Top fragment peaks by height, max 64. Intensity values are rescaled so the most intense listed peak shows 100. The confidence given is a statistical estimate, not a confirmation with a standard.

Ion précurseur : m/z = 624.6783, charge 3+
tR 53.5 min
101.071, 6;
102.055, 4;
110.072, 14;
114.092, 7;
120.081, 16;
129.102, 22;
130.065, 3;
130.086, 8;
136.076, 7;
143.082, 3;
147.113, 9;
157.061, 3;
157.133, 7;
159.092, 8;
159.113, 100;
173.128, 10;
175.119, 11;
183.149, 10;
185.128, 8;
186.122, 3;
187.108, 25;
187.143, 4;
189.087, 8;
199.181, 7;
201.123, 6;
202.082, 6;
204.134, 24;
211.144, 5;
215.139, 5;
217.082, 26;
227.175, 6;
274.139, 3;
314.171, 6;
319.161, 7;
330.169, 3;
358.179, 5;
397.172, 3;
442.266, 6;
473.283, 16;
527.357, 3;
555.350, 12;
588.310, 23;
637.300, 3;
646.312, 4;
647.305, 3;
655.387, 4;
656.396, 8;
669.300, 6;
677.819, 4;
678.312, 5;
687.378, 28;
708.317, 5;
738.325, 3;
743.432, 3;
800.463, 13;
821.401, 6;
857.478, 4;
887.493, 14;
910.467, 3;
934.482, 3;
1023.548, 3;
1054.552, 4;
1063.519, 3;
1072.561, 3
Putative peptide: KAELITSNQSLVDNAIR
Assignment confidence: 99%
Runners-up: n/a
PTMs: none | Calculated mass: 1871.0112 Da | Mass error: +1.0 ppm | Cleavages seen: 11 of 16 | Measured neutral mass: 1871.013 Da | Order taken from the database: K1-L4, N14-I16
Matched peaks: imm. Q at 101.071; imm. E at 102.055; y1 at 175.119; internal AEL at 314.171; b4 at 442.266; y4 at 473.283; a5 at 527.357; b5 at 555.350; y5 at 588.310; b6 at 656.396; y6 at 687.378; b7 at 743.432; y7 at 800.463; b8 at 857.478; y8 at 887.493; b10-18 at 1054.552; b10 at 1072.561

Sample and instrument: Species of origin: Drosophila melanogaster. Cleaved with trypsin. Instrument: Q Exactive, HCD.